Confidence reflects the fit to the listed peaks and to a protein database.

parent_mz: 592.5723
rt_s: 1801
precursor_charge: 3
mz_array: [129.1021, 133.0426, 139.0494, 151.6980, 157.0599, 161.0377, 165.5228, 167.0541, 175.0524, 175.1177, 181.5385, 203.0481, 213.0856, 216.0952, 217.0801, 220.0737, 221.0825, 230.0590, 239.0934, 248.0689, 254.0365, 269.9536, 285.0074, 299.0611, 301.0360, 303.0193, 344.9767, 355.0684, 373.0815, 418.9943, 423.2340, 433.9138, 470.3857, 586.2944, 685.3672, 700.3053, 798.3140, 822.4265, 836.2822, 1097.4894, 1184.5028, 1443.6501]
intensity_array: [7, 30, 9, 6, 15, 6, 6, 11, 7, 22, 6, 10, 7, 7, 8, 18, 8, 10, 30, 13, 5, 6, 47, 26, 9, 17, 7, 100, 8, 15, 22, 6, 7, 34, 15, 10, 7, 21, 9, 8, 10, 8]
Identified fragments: a1 = 133.04; y1 = 175.12; a2 = 220.07; b2-H2O = 230.06; b2 = 248.07; y3 = 423.23; y4 = 586.29; y5 = 685.37; y11++ = 700.31; y6 = 822.43; y8 = 1097.49; y9 = 1184.50
Interpretation: C(+57.02)SETNSC(+57.02)DHVYFTR
Match confidence: 0.99
Lower-ranked matches: none
Protein match: Outer membrane lipoprotein BamD-like domain-containing protein (NITMOv2_2231, A0A0K2GDF4)
Organism: Nitrospira moscoviensis
Precursor neutral mass: 1774.695 Da
Order not fixed by the main ion series: C1-S2, T4-N5, C7-D8, F12-T13

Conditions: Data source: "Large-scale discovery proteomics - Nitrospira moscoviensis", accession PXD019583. The biological material was derived from Nitrospira moscoviensis. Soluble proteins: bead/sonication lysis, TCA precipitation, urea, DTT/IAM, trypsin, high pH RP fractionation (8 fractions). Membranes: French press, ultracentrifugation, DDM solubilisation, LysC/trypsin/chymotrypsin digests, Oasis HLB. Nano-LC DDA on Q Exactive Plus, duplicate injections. Sample conditions: run type: fraction series; strain: M-1; genome: NZ_CP011801.1; material: cells; medium: NOB mineral salts medium with nitrite; setting: membrane bioreactor, steady state; extract: soluble protein fraction, high pH reversed-phase fractionated; fraction: high pH fraction 8. The sample was digested using trypsin.